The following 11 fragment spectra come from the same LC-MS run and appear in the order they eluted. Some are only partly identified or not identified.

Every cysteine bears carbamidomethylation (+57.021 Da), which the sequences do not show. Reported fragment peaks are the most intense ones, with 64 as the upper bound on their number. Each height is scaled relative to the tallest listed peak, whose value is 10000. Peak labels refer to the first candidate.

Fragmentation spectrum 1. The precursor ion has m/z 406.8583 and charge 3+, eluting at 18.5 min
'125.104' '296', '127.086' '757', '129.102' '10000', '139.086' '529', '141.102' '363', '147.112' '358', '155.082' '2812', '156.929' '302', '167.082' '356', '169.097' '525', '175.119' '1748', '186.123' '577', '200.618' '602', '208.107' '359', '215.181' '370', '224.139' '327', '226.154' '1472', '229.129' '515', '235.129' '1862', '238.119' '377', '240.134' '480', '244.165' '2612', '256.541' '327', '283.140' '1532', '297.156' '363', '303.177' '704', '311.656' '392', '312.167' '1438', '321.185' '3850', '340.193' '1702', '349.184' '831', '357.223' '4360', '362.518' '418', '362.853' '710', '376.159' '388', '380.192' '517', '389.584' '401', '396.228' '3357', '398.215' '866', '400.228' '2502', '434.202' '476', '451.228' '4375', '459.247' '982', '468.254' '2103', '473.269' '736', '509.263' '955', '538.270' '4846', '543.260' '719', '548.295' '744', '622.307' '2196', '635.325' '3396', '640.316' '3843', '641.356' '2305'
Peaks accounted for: 175.119 is y1 | 303.177 is y2 | 400.228 is y3 | 200.618 is y3^2+ | 376.159 is y6^2+ | 186.123 is b2 | 340.193 is b4 | 468.254 is b5 | 235.129 is y4-H3PO4^2+ | 169.097 is b2-NH3 | 451.228 is b5-NH3 | 283.140 is int(PGQ) | 380.192 is int(PGQP)
Sequences that fit:
- KGPGQPSS(+79.97)PQR - 90%
- KGPGQPS(+79.97)SPQR - 10%
Positional isomers that this scan does not fully resolve.
Precursor mass error: -1.9 ppm; Observed mass: 1217.553 Da; Order not shown by the fragments: K1-G2, P3-G4, P6-S8

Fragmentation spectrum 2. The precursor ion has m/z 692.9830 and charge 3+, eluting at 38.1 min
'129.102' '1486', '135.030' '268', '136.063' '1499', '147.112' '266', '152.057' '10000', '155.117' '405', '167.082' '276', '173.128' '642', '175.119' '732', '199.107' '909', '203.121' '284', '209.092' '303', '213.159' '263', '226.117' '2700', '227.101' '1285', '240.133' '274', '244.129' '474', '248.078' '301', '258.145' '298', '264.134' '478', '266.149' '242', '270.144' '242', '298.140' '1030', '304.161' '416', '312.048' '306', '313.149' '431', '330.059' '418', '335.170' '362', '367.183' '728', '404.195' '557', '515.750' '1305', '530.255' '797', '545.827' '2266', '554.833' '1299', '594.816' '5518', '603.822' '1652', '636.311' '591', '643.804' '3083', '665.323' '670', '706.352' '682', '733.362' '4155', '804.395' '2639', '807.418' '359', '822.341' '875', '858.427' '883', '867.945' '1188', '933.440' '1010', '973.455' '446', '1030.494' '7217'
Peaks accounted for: 175.119 is y1 | 636.311 is y5 | 733.362 is y6 | 367.183 is y6^2+ | 804.395 is y7 | 933.440 is y8 | 1030.494 is y9 | 515.750 is y9^2+ | 822.341 is b8 | 199.107 is b2-NH3 | 240.133 is b5-H2O^2+ | 266.149 is int(PPA) | 270.144 is int(APT) | 298.140 is int(PEA)
Sequences that fit:
- KSSPPASS(+79.97)PQPEAPTSSWR - 40%
- KSS(+79.97)PPASSPQPEAPTSSWR - 35%
- KSSPPAS(+79.97)SPQPEAPTSSWR - 10%
- KS(+79.97)SPPASSPQPEAPTSSWR - 5%
Positional isomers that this scan does not fully resolve.
Observed mass: 2075.927 Da

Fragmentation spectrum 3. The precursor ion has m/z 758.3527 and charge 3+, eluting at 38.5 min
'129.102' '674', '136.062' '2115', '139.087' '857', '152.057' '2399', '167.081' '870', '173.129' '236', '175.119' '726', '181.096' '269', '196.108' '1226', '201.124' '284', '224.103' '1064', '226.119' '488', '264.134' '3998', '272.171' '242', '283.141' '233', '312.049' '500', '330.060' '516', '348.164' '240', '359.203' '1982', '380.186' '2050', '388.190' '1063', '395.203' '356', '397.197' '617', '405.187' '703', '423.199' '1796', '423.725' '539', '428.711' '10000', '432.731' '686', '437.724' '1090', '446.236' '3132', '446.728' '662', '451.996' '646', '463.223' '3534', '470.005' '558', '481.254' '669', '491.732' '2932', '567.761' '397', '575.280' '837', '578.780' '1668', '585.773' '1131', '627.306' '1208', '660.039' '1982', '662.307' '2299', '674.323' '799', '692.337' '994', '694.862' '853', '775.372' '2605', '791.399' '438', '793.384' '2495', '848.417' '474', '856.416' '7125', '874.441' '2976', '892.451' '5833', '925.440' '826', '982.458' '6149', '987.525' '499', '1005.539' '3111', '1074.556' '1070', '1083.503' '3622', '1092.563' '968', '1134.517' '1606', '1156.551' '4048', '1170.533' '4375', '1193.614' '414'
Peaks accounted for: 175.119 is y1 | 359.203 is y3 | 446.236 is y4 | 575.280 is y5 | 662.307 is y6 | 380.186 is y7^2+ | 856.416 is y8 | 428.711 is y8^2+ | 423.199 is b4 | 692.337 is b7 | 793.384 is b8 | 397.197 is b8^2+ | 892.451 is b9 | 446.728 is b9^2+ | 1005.539 is b10 | 1092.563 is b11 | 1193.614 is b12 | 925.440 is y9-H3PO4 | 463.223 is y9-H3PO4^2+ | 982.458 is y10-H3PO4 | 491.732 is y10-H3PO4^2+ | 1083.503 is y11-H3PO4 | 1170.533 is y12-H3PO4 | 585.773 is y12-H3PO4^2+ | 181.096 is b2-H2O | 405.187 is b4-H2O | 674.323 is b7-H2O | 775.372 is b8-H2O | 388.190 is b8-H2O^2+ | 874.441 is b9-H2O | 437.724 is b9-H2O^2+ | 987.525 is b10-H2O | 1074.556 is b11-H2O | 395.203 is a4 | 173.129 is int(TV-CO) | 201.124 is int(TV)
Sequences that fit:
- TPSHPTATVLSTGS(+79.97)PPSESPSR - 99%
Precursor mass error: -0.4 ppm; Observed mass: 2272.036 Da; Order not shown by the fragments: T1-H4, P5-A7, G13-S14, P20-S21

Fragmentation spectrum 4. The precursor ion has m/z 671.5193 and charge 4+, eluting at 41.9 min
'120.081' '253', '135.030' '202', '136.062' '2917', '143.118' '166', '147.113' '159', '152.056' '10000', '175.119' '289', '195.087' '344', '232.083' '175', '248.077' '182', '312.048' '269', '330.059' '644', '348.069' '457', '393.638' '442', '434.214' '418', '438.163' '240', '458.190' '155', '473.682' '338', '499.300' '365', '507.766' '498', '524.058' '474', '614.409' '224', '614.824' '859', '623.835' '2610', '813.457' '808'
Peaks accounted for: 175.119 is y1 | 499.300 is y4 | 438.163 is b8^2+ | 473.682 is b9^2+ | 458.190 is b5-H3PO4 | 393.638 is b7-H2O^2+ | 120.081 is imm(F)
Sequences that fit:
- HS(+79.97)GGHFTAAVQAMDCETHS(+79.97)PQVR - 45%
- HSGGHFT(+79.97)AAVQAMDCETHS(+79.97)PQVR - 5%
- HS(+79.97)GGHFTAAVQAMDCET(+79.97)HSPQVR - 5%
Positional isomers that this scan does not fully resolve.
Observed mass: 2682.048 Da

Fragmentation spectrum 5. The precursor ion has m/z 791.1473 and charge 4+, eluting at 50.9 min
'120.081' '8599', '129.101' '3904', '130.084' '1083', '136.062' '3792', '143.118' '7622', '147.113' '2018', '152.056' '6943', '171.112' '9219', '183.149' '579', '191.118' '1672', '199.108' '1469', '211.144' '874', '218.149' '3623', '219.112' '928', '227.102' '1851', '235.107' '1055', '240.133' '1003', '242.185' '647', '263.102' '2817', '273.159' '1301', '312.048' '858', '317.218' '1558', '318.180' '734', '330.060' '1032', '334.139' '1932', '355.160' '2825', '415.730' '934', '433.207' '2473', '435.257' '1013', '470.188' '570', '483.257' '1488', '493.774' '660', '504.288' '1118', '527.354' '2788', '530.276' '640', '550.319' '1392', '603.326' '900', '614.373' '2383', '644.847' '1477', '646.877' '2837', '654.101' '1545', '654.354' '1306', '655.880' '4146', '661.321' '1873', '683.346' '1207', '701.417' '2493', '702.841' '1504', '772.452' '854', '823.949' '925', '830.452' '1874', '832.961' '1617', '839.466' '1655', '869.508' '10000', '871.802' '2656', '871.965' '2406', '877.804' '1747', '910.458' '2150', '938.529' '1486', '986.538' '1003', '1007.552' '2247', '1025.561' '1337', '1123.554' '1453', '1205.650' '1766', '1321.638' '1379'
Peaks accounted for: 147.113 is y1 | 218.149 is y2 | 317.218 is y3 | 527.354 is y5 | 701.417 is y7 | 772.452 is y8 | 869.508 is y9 | 435.257 is y9^2+ | 1321.638 is y13 | 661.321 is y13^2+ | 910.458 is y25^3+ | 171.112 is b2 | 318.180 is b3 | 433.207 is b4 | 129.101 is y1-H2O | 130.084 is y1-NH3 | 938.529 is y10-H3PO4 | 1025.561 is y11-H3PO4 | 702.841 is y14-H3PO4^2+ | 143.118 is a2 | 183.149 is int(PL-CO) | 191.118 is int(AF-CO) | 199.108 is int(PT) | 211.144 is int(PL) | 219.112 is int(AF) | 227.102 is int(PE) | 235.107 is int(FD-CO) | 242.185 is int(LK) | 263.102 is int(FD) | 334.139 is int(AFD) | 355.160 is int(PEQ) | 470.188 is int(DPEQ) | 483.257 is int(PEQK) | 504.288 is int(PLHGV) | 120.081 is imm(F)
Sequences that fit:
- VAFDPEQKPLHGVLKT(+79.97)PTSS(+79.97)PASSPLVAK - 90%
- VAFDPEQKPLHGVLKT(+79.97)PTS(+79.97)SPASSPLVAK - 5%
Positional isomers that this scan does not fully resolve.
Precursor mass error: -0.3 ppm; Observed mass: 3160.560 Da; Order not shown by the fragments: V1-A2, P5-T16, P17-S20, P25-L26

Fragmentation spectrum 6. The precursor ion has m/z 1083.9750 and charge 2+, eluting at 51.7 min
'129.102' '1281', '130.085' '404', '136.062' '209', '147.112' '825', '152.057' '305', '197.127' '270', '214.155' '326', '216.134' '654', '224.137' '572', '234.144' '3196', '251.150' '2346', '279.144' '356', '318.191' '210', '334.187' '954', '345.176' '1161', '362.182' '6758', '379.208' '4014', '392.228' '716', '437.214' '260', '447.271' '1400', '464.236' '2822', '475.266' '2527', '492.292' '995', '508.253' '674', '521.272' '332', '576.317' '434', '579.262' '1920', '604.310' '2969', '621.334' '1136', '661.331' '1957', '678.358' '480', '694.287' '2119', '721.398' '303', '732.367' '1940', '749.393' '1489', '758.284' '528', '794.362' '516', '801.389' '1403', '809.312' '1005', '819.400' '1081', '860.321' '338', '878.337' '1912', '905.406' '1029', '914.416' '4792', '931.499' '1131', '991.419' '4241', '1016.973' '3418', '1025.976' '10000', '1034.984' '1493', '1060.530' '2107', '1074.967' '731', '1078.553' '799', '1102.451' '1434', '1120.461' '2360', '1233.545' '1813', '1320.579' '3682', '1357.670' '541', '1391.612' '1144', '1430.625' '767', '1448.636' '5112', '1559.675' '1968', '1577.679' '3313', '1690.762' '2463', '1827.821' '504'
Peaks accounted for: 147.112 is y1 | 234.144 is y2 | 464.236 is y4 | 579.262 is y5 | 694.287 is y6 | 809.312 is y7 | 379.208 is b3 | 492.292 is b4 | 621.334 is b5 | 678.358 is b6 | 749.393 is b7 | 1078.553 is b10 | 129.102 is y1-H2O | 130.085 is y1-NH3 | 216.134 is y2-H2O | 345.176 is y3-H2O | 878.337 is y8-H3PO4 | 991.419 is y9-H3PO4 | 1120.461 is y10-H3PO4 | 1233.545 is y11-H3PO4 | 1320.579 is y12-H3PO4 | 1391.612 is y13-H3PO4 | 1448.636 is y14-H3PO4 | 1577.679 is y15-H3PO4 | 1690.762 is y16-H3PO4 | 1827.821 is y17-H3PO4 | 914.416 is y17-H3PO4^2+ | 224.137 is b2-H2O | 362.182 is b3-NH3 | 604.310 is b5-NH3 | 661.331 is b6-NH3 | 732.367 is b7-NH3 | 819.400 is b8-NH3 | 931.499 is b9-H2O | 1060.530 is b10-H2O | 214.155 is a2 | 721.398 is a7 | 1034.984 is precursor-H3PO4^2+ | 1074.967 is precursor-H2O^2+ | 251.150 is int(LH) | 437.214 is int(HLEG)
Sequences that fit:
- QLHLEGASLELS(+79.97)DDDTESK - 99%
Precursor mass error: -0.5 ppm; Observed mass: 2165.935 Da; Order not shown by the fragments: Q1-H3, S8-E10, L11-S12, T16-E17

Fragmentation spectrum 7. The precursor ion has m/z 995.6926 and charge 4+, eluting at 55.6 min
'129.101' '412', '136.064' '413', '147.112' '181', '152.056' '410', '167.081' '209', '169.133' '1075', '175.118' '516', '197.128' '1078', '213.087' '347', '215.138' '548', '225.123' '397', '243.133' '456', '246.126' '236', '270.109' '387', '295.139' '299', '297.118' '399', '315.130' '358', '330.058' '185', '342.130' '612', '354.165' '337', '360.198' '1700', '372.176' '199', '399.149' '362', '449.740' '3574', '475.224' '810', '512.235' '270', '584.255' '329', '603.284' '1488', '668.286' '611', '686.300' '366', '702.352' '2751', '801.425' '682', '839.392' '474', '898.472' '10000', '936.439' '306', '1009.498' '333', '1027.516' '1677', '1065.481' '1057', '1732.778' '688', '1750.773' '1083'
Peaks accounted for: 175.118 is y1 | 360.198 is y3 | 475.224 is y4 | 603.284 is y5 | 702.352 is y6 | 801.425 is y7 | 898.472 is y8 | 449.740 is y8^2+ | 1027.516 is y9 | 243.133 is b2 | 372.176 is b3 | 686.300 is b6 | 1750.773 is b15 | 1009.498 is y9-H2O | 225.123 is b2-H2O | 354.165 is b3-H2O | 668.286 is b6-H2O | 1732.778 is b15-H2O | 215.138 is a2 | 169.133 is int(PV-CO) | 197.128 is int(PV) | 213.087 is int(PD) | 270.109 is int(GPD) | 297.118 is int(EGQ-H2O) | 315.130 is int(EGQ) | 342.130 is int(PDE) | 399.149 is int(GPDE) | 584.255 is int(PDELE)
Sequences that fit:
- ELEGQEPEPRPTEEEPGS(+79.97)PWSGPDELEPVVQDGQR - 70%
- ELEGQEPEPRPTEEEPGSPWS(+79.97)GPDELEPVVQDGQR - 20%
Positional isomers that this scan does not fully resolve.
Observed mass: 3978.741 Da

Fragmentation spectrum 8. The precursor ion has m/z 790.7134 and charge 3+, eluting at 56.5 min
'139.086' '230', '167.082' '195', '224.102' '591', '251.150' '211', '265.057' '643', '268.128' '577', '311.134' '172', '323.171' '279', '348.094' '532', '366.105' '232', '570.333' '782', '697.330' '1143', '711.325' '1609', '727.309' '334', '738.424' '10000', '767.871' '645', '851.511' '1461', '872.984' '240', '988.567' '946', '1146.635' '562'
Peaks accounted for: 570.333 is y6 | 738.424 is y8 | 851.511 is y9 | 988.567 is y10 | 1146.635 is y12 | 872.984 is y18^2+ | 265.057 is b2 | 366.105 is b3 | 167.082 is b2-H3PO4 | 268.128 is b3-H3PO4 | 348.094 is b3-H2O | 727.309 is b7-H3PO4 | 711.325 is b14-H3PO4^2+ | 767.871 is b15-H3PO4^2+ | 251.150 is int(HL)
Sequences that fit:
- S(+79.97)PTMEQAVQTASAHLPAPAAVGR - 90%
Precursor mass error: -0.6 ppm; Observed mass: 2369.118 Da; Order not shown by the fragments: S1-P2, M4-E5, Q6-A11, S12-A13, P16-A17, P18-R23

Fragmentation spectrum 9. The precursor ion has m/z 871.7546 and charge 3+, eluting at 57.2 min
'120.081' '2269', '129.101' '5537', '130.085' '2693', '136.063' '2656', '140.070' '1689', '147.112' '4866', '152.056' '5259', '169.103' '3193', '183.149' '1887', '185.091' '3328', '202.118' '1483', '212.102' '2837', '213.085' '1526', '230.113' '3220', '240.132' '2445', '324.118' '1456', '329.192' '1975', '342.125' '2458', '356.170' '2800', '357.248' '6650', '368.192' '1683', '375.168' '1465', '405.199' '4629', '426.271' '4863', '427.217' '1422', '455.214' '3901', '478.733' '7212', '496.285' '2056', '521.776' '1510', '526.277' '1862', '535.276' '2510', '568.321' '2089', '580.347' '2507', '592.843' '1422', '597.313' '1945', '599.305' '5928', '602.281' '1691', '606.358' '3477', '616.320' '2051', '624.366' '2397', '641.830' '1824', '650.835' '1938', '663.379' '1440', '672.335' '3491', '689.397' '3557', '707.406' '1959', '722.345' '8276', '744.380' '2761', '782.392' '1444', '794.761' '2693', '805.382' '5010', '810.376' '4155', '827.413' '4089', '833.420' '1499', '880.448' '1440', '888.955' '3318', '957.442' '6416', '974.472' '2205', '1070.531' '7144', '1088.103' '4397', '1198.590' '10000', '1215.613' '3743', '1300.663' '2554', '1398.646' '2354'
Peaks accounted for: 147.112 is y1 | 357.248 is y3 | 722.345 is y6 | 1398.646 is y12 | 230.113 is b2 | 974.472 is b8 | 1215.613 is b10 | 129.101 is y1-H2O | 130.085 is y1-NH3 | 426.271 is y4-H3PO4 | 624.366 is y6-H3PO4 | 805.382 is y7-H3PO4 | 1300.663 is y12-H3PO4 | 650.835 is y12-H3PO4^2+ | 212.102 is b2-H2O | 213.085 is b2-NH3 | 342.125 is b3-NH3 | 455.214 is b4-NH3 | 602.281 is b5-NH3 | 672.335 is b6-H2O | 810.376 is b7-NH3 | 405.199 is b7-H2O^2+ | 957.442 is b8-NH3 | 478.733 is b8-H2O^2+ | 1070.531 is b9-NH3 | 535.276 is b9-H2O^2+ | 1198.590 is b10-NH3 | 599.305 is b10-H2O^2+ | 202.118 is a2 | 240.132 is int(PAA) | 356.170 is int(FAH) | 368.192 is int(QPAA) | 496.285 is int(PAAQK) | 526.277 is int(HFIQ) | 120.081 is imm(F)
Sequences that fit:
- QTELFAHFIQPAAQKT(+79.97)PTS(+79.97)PLK - 90%
Precursor mass error: -0.8 ppm; Observed mass: 2612.242 Da; Order not shown by the fragments: Q1-T2, E3-F8, I9-Q10, P11-T16, P17-S19, P20-L21

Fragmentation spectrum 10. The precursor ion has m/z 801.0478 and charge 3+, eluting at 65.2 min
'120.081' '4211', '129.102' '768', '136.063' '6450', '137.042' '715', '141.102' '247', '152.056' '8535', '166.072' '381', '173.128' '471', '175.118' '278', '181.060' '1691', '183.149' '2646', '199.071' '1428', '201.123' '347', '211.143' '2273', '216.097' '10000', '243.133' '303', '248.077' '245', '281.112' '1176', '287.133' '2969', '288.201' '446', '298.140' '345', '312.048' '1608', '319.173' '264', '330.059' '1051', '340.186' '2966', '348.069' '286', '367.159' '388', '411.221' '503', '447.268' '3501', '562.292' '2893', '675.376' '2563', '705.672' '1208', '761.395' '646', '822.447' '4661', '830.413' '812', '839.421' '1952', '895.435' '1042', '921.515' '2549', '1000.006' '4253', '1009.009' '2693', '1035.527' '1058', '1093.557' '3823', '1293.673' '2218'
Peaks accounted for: 447.268 is y4 | 562.292 is y5 | 675.376 is y6 | 822.447 is y7 | 921.515 is y8 | 1093.557 is y10 | 1293.673 is y12 | 761.395 is y14^2+ | 705.672 is y19^3+ | 216.097 is b2 | 287.133 is b3 | 129.102 is y1-H2O | 839.421 is y16-H3PO4^2+ | 1009.009 is y19-H3PO4^2+ | 199.071 is b2-NH3 | 367.159 is b4-NH3 | 173.128 is int(SL-CO) | 183.149 is int(PL-CO) | 201.123 is int(SL) | 211.143 is int(PL) | 243.133 is int(LE) | 340.186 is int(PLE) | 411.221 is int(APLE) | 120.081 is imm(F)
Sequences that fit:
- SQAPLES(+79.97)SLDSLGDVFLDSGRK - 50%
- SQAPLESS(+79.97)LDSLGDVFLDSGRK - 45%
Positional isomers that this scan does not fully resolve.
Observed mass: 2400.122 Da

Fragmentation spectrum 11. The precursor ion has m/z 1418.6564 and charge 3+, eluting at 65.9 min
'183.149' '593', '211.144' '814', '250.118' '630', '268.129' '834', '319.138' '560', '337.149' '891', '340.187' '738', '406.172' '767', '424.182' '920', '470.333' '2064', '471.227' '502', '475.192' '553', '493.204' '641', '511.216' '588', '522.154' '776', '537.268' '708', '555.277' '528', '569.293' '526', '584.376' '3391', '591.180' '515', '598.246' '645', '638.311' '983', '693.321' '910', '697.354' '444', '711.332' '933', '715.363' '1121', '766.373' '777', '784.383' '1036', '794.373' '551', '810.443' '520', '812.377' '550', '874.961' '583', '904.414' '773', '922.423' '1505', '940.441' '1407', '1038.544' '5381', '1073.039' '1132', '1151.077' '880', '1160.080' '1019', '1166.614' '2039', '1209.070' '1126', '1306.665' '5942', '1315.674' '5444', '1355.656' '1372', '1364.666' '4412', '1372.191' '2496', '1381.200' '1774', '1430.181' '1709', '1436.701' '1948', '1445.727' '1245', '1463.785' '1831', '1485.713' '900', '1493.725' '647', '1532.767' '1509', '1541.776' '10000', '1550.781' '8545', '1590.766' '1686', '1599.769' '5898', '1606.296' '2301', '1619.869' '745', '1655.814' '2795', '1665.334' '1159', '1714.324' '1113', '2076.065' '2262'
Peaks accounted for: 470.333 is y4 | 584.376 is y5 | 1166.614 is y11 | 1463.785 is y14 | 810.443 is y15^2+ | 874.961 is y16^2+ | 2076.065 is y19 | 1038.544 is y19^2+ | 1209.070 is y22^2+ | 1364.666 is y25^2+ | 1430.181 is y26^2+ | 1599.769 is y29^2+ | 1714.324 is y31^2+ | 1073.039 is y20-H3PO4^2+ | 1160.080 is y22-H3PO4^2+ | 1315.674 is y25-H3PO4^2+ | 1355.656 is y25-H2O^2+ | 1381.200 is y26-H3PO4^2+ | 1445.727 is y27-H3PO4^2+ | 1550.781 is y29-H3PO4^2+ | 1590.766 is y29-H2O^2+ | 1665.334 is y31-H3PO4^2+ | 522.154 is b5-H2O | 183.149 is int(PI-CO) | 211.144 is int(PI) | 340.187 is int(PIE) | 471.227 is int(PIEM)
Sequences that fit:
- SSS(+79.97)PTSSLTQPIEMPTLSSS(+79.97)PTEERPTVGPGQQDNPLLK - 35%
- SS(+79.97)SPTSSLTQPIEMPTLSSS(+79.97)PTEERPTVGPGQQDNPLLK - 10%
- S(+79.97)SSPTSSLTQPIEMPTLSSS(+79.97)PTEERPTVGPGQQDNPLLK - 10%
- SSS(+79.97)PTSSLTQPIEMPTLS(+79.97)SSPTEERPTVGPGQQDNPLLK - 5%
Positional isomers that this scan does not fully resolve.
Observed mass: 4252.947 Da

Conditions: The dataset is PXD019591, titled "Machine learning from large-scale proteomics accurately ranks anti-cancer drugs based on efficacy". Derived from Homo sapiens. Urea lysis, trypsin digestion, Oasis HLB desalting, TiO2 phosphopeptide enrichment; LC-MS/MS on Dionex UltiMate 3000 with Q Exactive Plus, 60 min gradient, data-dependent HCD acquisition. Sample conditions: material: cancer cell line. The proteins were cleaved with trypsin. The instrument was Q Exactive Plus.